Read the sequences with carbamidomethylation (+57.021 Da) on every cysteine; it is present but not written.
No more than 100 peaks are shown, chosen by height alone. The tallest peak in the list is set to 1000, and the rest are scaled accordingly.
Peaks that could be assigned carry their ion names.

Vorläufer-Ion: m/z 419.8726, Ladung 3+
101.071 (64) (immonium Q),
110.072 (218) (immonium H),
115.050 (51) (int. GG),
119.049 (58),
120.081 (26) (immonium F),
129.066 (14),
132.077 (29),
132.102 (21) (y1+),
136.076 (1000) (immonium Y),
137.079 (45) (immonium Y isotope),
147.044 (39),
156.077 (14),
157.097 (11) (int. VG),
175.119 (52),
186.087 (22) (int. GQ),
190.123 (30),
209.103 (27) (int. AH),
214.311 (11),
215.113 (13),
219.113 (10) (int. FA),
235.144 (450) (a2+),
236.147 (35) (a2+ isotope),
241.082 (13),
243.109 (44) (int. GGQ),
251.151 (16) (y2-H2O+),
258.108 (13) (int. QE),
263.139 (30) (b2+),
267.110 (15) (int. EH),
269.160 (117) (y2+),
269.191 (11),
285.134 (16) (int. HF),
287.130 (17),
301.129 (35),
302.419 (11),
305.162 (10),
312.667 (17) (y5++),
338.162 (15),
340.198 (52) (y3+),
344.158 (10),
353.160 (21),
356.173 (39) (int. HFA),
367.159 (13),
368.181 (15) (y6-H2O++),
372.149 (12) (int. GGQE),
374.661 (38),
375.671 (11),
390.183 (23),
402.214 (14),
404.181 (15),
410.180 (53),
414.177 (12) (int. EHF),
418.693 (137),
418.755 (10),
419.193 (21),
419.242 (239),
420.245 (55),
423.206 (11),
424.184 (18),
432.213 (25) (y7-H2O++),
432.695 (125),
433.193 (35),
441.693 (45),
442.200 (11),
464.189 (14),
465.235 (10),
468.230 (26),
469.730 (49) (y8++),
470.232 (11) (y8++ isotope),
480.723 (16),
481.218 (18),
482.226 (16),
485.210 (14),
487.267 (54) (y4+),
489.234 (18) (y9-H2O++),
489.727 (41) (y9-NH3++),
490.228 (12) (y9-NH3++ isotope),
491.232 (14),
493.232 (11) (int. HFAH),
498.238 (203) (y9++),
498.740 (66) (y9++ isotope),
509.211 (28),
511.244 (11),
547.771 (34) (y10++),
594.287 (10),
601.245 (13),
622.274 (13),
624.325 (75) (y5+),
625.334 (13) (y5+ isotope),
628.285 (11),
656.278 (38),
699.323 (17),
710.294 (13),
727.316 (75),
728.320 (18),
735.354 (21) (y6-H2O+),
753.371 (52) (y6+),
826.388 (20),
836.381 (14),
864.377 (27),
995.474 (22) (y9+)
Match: YVGGQEHFAHL
Chance of being right: 99%
Mods: none; Intensity explained: 64%; Bonds covered: 9 of 10; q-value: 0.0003; Precursor neutral mass: 1256.596 Da; Termini: one end was not made by the enzyme; Order not fixed by the main ion series: G4-Q5

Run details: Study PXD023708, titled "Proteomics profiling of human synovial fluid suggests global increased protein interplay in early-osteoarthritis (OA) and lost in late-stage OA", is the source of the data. Sample species: Homo sapiens. Recorded for this sample: material: synovial fluid; clinical group: knee osteoarthritis. For digestion, trypsin was used. The fragmentation method was HCD, and the measurements were made on Q Exactive HF-X.